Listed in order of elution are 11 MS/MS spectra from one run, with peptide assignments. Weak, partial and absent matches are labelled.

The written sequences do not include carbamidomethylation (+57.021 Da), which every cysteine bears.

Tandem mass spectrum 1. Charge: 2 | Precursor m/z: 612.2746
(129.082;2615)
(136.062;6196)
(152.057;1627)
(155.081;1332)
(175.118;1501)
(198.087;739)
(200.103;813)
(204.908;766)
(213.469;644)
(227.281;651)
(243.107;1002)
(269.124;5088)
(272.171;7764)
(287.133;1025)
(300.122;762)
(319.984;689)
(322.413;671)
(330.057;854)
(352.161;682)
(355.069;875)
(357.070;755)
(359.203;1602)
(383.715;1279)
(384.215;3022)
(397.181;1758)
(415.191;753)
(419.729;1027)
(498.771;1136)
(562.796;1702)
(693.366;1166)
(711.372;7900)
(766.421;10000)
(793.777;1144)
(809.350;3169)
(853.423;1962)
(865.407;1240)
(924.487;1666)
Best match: AGGGATPVSS(ph)PSR
Chance of being right: 75%
Other candidates: AGGGATPVS(ph)SPSR, probability 15%
Ions assigned for the leading candidate:
175.118	y1
243.107	b4
287.133	GGAT internal
359.203	y3
397.181	b6-H2O
415.191	b6
711.372	y7-H3PO4
809.350	y7

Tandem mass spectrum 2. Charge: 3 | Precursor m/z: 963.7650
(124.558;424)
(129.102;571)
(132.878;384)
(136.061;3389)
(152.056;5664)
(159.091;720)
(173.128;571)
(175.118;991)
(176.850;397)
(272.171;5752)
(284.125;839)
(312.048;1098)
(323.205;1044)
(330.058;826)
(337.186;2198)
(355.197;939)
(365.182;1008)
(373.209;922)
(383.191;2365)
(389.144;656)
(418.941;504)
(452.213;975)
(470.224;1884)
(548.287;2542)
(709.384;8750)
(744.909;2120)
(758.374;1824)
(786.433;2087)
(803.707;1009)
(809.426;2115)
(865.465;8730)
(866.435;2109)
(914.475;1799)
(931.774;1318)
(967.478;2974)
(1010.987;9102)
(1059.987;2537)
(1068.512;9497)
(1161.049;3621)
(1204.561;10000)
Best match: (pyro)-QATVSWDSGGSDEAPPKPSRPGYPS(ph)PR
Chance of being right: 80%
Other candidates: (pyro)-QATVSWDSGGSDEAPPKPS(ph)RPGYPSPR, probability 10%
Ions assigned for the leading candidate:
159.091	Imm-W
175.118	y1
272.171	y2
284.125	b3
323.205	PPK internal
355.197	a4
365.182	b4-H2O
383.191	b4
389.144	SWD internal
452.213	b5-H2O
470.224	b5
548.287	y10-H3PO4^2
709.384	y13-H3PO4^2
744.909	y14-H3PO4^2
758.374	y13^2
809.426	y15-H3PO4^2
967.478	y19-H3PO4^2
1010.987	y20-H3PO4^2
1059.987	y20^2
1068.512	y21-H3PO4^2

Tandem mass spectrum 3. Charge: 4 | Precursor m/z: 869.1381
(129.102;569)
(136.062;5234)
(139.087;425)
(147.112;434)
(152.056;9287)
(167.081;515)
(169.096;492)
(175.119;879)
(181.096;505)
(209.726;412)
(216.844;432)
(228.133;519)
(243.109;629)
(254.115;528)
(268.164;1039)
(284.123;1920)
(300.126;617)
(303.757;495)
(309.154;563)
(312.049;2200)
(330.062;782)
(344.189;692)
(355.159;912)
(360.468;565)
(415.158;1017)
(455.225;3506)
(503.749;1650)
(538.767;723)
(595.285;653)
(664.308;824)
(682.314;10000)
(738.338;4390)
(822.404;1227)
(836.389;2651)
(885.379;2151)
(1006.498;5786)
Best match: GGQGDPAVPTQQPADPSTPEQQNS(ph)PSGSEQFVR
Chance of being right: 90%
Ions assigned:
169.096	PA internal
175.119	y1
243.109	b3
268.164	PAV internal
284.123	DPA internal
300.126	b4
355.159	PEQ internal
415.158	b5
455.225	y8^2
503.749	y9^2
595.285	y11-H3PO4^2
664.308	b8-H2O
682.314	b8
822.404	y7
836.389	y15-H3PO4^2
885.379	y15^2
1006.498	y9

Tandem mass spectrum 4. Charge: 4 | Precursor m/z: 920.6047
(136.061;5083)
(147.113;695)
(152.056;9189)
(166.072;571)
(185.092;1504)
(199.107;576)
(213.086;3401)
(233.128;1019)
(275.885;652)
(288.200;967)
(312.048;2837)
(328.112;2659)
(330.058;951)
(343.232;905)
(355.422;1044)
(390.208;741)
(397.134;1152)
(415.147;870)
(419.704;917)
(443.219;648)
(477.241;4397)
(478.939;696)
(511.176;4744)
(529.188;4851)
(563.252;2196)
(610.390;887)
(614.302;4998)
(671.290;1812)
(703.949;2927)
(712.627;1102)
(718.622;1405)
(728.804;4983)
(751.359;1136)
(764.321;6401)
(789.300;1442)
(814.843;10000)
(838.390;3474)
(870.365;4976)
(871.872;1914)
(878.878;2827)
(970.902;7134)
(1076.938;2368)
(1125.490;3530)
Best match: DPDSNPYS(ph)LLDNTES(ph)DQTADTDASESHHSTNR
Chance of being right: 50%
Other candidates: DPDSNPYSLLDNT(ph)ES(ph)DQTADTDASESHHSTNR, probability 20%; DPDSNPY(ph)SLLDNTES(ph)DQTADTDASESHHSTNR, probability 15%; DPDSNPYS(ph)LLDNT(ph)ESDQTADTDASESHHSTNR, probability 5%
Ions assigned for the leading candidate:
185.092	a2
213.086	b2
328.112	b3
390.208	y3
397.134	b4-H2O
415.147	b4
419.704	y7^2
477.241	y4
511.176	b5-H2O
529.188	b5
563.252	y10^2
614.302	y5
671.290	y12^2
728.804	y13^2
751.359	y6
764.321	y14^2
789.300	b7
814.843	y15^2
838.390	y7
870.365	y16-NH3^2
878.878	y16^2
970.902	y18-H3PO4^2
1125.490	y10

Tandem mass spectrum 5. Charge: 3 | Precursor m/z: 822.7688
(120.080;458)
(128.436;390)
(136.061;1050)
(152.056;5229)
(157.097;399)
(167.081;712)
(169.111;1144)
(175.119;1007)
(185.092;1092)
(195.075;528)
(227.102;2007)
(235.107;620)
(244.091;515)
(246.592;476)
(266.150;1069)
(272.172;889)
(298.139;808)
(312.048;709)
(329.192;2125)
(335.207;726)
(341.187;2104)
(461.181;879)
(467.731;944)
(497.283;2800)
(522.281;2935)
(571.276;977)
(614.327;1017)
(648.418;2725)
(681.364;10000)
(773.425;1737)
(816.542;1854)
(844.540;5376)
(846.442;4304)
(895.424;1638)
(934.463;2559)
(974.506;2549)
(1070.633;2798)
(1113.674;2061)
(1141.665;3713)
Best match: RPLPALPVPEAPSPS(ph)PVPSPAPGR
Chance of being right: 85%
Ions assigned:
157.097	PS-CO internal
167.081	PS-H2O internal
175.119	y1
185.092	PS internal
227.102	PE internal
266.150	PAP internal
298.139	PEA internal
329.192	y3
341.187	y7^2
461.181	PS(ph)PV internal
497.283	y5
522.281	y11-H3PO4^2
571.276	y11^2
614.327	y13-H3PO4^2
648.418	b6
681.364	y7
816.542	a8
844.540	b8
1070.633	b10
1113.674	a11
1141.665	b11

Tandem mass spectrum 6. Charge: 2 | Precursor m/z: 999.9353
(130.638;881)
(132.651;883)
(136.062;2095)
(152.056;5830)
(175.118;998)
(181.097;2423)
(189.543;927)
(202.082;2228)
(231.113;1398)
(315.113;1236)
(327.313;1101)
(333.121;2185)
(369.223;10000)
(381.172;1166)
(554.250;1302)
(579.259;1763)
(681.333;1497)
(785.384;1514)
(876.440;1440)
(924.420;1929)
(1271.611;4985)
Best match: NSMPTVSFLDQDQS(ph)PPR
Chance of being right: 90%
Ions assigned:
175.118	y1
202.082	b2
315.113	b3-H2O
333.121	b3
369.223	y3
681.333	y6-H3PO4
924.420	y8-H3PO4
1271.611	y11-H3PO4

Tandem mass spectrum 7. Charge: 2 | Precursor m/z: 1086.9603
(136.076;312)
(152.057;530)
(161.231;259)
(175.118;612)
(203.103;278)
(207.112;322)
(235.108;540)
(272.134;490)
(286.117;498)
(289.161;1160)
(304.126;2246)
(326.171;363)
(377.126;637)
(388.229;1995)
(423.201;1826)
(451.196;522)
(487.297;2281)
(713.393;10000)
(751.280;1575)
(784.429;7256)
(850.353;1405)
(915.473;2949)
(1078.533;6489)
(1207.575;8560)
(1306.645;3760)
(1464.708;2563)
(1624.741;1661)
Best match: AYS(ph)FCGTVEYMAPEVVNR
Chance of being right: 99%
Ions assigned:
136.076	Imm-Y
175.118	y1
207.112	a2
235.108	b2
272.134	y2-NH3
289.161	y2
304.126	b3-H3PO4
326.171	PEV internal
388.229	y3
451.196	b4-H3PO4
487.297	y4
713.393	y6
784.429	y7
915.473	y8
1078.533	y9
1207.575	y10
1306.645	y11
1464.708	y13
1624.741	y14

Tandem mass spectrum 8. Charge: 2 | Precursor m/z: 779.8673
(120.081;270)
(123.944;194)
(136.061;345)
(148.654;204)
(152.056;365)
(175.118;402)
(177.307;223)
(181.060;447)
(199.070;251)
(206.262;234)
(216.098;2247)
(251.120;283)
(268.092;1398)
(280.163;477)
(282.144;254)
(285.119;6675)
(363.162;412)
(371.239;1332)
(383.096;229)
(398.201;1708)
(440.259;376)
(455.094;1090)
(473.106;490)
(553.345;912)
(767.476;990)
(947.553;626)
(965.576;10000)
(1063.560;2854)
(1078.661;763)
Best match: SQS(ph)LPTTLLS(ph)PVR
Chance of being right: 98%
Ions assigned:
175.118	y1
199.070	b2-NH3
216.098	b2
285.119	b3-H3PO4
371.239	y3
383.096	b3
398.201	b4-H3PO4
440.259	y4-H3PO4
553.345	y5-H3PO4
767.476	y7-H3PO4
965.576	y9-H3PO4
1063.560	y9
1078.661	y10-H3PO4

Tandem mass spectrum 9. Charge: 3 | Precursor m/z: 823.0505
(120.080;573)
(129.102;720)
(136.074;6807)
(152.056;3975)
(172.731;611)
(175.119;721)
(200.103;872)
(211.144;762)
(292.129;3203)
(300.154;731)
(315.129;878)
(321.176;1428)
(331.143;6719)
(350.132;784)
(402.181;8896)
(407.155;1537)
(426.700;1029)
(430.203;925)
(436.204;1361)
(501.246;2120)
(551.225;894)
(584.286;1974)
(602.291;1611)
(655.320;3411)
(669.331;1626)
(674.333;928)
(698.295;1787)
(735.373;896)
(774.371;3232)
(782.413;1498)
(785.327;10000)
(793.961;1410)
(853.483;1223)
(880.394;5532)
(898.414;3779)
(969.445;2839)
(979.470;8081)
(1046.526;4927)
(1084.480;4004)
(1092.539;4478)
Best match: SQRDS(ph)LIVIYQDAISFDDSSK
Chance of being right: 70%
Other candidates: S(ph)QRDSLIVIYQDAISFDDSSK, probability 30%
Ions assigned for the leading candidate:
120.080	Imm-F
129.102	y1-H2O
136.074	Imm-Y
292.129	YQ internal
300.154	DAI internal
315.129	QDA internal
321.176	y3
350.132	SFD internal
407.155	YQD internal
436.204	y4
551.225	y5
669.331	b6-H3PO4
698.295	y6
782.413	b7-H3PO4
785.327	y7
880.394	b7
898.414	y8
969.445	y9
979.470	b8
1084.480	y10
1092.539	b9

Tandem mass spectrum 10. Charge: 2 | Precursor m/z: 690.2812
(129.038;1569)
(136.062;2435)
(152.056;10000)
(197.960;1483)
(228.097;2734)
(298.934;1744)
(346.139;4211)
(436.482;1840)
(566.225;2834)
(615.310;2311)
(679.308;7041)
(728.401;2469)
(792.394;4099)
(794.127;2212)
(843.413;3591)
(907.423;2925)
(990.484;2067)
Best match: SGT(ph)FDLLEM(ox)DR
Chance of being right: 70%
Other candidates: S(ph)GTFDLLEM(ox)DR, probability 30%
Ions assigned for the leading candidate:
228.097	b3-H3PO4
566.225	y4
615.310	y5-CH4SO
679.308	y5
792.394	y6
907.423	y7
990.484	y8-CH4SO

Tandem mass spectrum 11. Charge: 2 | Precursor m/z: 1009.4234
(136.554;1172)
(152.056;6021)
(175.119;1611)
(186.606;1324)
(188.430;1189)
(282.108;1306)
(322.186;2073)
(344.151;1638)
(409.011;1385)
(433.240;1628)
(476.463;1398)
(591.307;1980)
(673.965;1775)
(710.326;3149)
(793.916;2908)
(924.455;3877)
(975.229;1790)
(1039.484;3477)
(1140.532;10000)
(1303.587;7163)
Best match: T(ph)QSGNFYTDTLGMAEFR
Chance of being right: 45%
Other candidates: TQS(ph)GNFYTDTLGMAEFR, probability 40%
Ions assigned for the leading candidate:
175.119	y1
322.186	y2
710.326	y6
924.455	y8
1039.484	y9
1140.532	y10
1303.587	y11

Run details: The biological material was derived from Homo sapiens. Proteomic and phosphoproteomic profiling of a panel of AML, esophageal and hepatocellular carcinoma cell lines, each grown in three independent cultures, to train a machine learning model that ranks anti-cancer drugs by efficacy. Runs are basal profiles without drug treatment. Experimental condition: material: cancer cell line. Proteins were cut into peptides with trypsin. Instrument for these spectra: Q Exactive Plus.